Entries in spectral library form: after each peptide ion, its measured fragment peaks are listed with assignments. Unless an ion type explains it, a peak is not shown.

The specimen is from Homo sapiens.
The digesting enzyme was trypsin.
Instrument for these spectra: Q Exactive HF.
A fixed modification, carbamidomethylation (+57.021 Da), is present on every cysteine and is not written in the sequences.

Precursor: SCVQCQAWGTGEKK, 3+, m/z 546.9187
1164.5470 / 0.216 (y_10); 876.4589 / 0.277 (y_8)
805.4241 / 0.516 (y_7); 638.2980 / 0.263 (y_11-NH3++)
637.7996 / 0.142 (y_11-H2O++); 619.3436 / 0.765 (y_6)
562.3270 / 0.129 (y_5); 475.1976 / 0.153 (b_4)
461.2759 / 0.135 (y_4); 347.1391 / 0.131 (b_3)
275.2090 / 0.240 (y_2); 248.0708 / 0.589 (b_2)
220.0759 / 0.141 (a_2); 159.0920 / 0.743 (W immonium)
147.1134 / 0.338 (y_1); 133.0435 / 0.254 (C(cam) immonium)
130.0869 / 0.151 (y_1-NH3); 129.1027 / 1.000 (y_1-H2O)
Certainty: 99%